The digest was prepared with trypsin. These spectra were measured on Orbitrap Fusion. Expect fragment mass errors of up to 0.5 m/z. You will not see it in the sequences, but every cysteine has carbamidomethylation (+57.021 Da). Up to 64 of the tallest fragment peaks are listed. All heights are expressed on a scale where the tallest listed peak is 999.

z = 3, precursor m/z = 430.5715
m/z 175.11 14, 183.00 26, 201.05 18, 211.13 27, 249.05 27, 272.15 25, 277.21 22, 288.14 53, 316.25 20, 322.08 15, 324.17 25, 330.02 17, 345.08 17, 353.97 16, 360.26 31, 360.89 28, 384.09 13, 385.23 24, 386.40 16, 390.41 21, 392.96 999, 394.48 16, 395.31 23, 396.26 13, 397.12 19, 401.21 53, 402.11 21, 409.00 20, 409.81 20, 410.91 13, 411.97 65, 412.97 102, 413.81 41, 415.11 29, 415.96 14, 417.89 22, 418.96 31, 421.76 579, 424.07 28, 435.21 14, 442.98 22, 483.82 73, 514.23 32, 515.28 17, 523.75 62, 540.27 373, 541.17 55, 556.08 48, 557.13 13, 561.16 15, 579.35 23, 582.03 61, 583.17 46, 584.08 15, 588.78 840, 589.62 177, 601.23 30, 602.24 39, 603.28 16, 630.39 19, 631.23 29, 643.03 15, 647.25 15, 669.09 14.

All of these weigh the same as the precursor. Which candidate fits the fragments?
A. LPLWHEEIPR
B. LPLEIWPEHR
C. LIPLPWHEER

The answer is A. The number of matched b and y ions is 13 for A, 7 for B and 4 for C.

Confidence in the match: 0.99
Fragment ions: 211.13 [b2] | 272.15 [y2] | 385.23 [y3] | 392.96 [y9³⁺] | 483.82 [y7²⁺] | 514.23 [y4] | 540.27 [y8²⁺] | 588.78 [y9²⁺]